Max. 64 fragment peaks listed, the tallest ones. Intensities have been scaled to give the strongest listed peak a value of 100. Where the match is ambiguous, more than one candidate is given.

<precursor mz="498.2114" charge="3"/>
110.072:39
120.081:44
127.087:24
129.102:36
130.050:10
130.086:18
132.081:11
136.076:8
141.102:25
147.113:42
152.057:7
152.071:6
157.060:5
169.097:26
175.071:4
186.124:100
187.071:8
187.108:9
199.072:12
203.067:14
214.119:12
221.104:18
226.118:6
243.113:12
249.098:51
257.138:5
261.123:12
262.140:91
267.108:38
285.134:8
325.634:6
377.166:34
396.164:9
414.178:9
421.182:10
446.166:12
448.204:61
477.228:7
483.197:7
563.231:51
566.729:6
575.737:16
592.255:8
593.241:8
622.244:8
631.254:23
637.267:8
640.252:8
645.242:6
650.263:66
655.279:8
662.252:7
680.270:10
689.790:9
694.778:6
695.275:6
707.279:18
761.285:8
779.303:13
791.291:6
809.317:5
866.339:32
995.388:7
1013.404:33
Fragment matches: 110.072: imm. H; 120.081: imm. F; 129.102: y1-18; 130.086: y1-17; 147.113: y1; 175.071: int(SD-28); 186.124: a2; 187.071: int(DA); 203.067: int(SD); 214.119: b2; 249.098: int(EH-18); 257.138: int(HF-28); 262.140: y2; 267.108: int(EH); 285.134: int(HF); 325.634: y6^2; 377.166: y3; 396.164: int(EHF-18); 414.178: int(EHF); 448.204: y4; 563.231: y5; 566.729: y10-18^2; 575.737: y10^2; 631.254: y11-18^2; 640.252: y11^2; 650.263: y6; 689.790: y12^2; 779.303: y7; 866.339: y8; 995.388: y9-18; 1013.404: y9
Call: NVEHFSESDADDK, 99%
PTMs: none
Chemical formula: C61H89N17O27
Mass error: +0.7 ppm
Share of listed intensity explained: 72%
Protein match: Nesprin-2 (SYNE2, Q8WXH0)
Protein positions: 6270-6282
Organism: Homo sapiens
Neutral mass: 1491.612 Da
Order not fixed by the main ion series: none

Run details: The analysed material came from Homo sapiens. Sample details: material: peripheral blood mononuclear cell nuclear extract; treatment: none (nuclear proteome); extract: nuclear extract, FASP digest; method: label-free, SAX fractionation; fraction: SAX pH 3. The fragmentation method was HCD.